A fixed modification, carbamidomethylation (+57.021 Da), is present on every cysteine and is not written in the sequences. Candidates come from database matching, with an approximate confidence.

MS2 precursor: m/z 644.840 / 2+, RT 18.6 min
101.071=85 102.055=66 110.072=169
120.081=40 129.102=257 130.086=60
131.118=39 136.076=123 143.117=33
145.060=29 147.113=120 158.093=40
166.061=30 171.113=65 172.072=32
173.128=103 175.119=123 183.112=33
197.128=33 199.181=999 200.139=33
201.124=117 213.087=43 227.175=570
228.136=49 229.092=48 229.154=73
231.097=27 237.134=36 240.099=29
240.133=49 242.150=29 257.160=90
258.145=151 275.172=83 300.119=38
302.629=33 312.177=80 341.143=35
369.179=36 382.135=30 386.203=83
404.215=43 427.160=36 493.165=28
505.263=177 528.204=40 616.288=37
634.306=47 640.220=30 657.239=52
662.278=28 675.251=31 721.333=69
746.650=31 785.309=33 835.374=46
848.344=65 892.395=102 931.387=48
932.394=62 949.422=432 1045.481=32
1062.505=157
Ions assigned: 101.071: imm. Q | 102.055: imm. E | 129.102: y1-18 | 130.086: y1-17 | 143.117: internal IG-28 | 147.113: y1 | 171.113: internal IG | 172.072: internal GN | 199.181: a2 | 213.087: internal ET-18 | 227.175: b2 | 228.136: internal IGG | 229.092: internal GGN | 231.097: internal ET | 257.160: y2-18 | 258.145: y2-17 | 275.172: y2 | 386.203: y3-18 | 404.215: y3 | 505.263: y4 | 616.288: y5-18 | 634.306: y5 | 721.333: y6 | 835.374: y7 | 892.395: y8 | 932.394: y9-17 | 949.422: y9 | 1045.481: y10-17 | 1062.505: y10
Putative IDs:
  ILIGGNSETEQK	99%
Mods: none; Backbone bonds with an ion: 10 of 11; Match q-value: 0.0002; Species: Plasmodium falciparum; Measured neutral mass: 1287.665 Da; Stretches of unproven order: none

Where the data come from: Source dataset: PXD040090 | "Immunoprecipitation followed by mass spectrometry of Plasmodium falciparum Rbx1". Source organism: Plasmodium falciparum 3D7. Recorded for this sample: genotype: episomal PfRbx1-myc expression; treatment: Myc-Trap immunoprecipitation; extract: anti-Myc immunoprecipitate eluate. Digested with trypsin. Spectra from Q Exactive HF, fragmentation method HCD.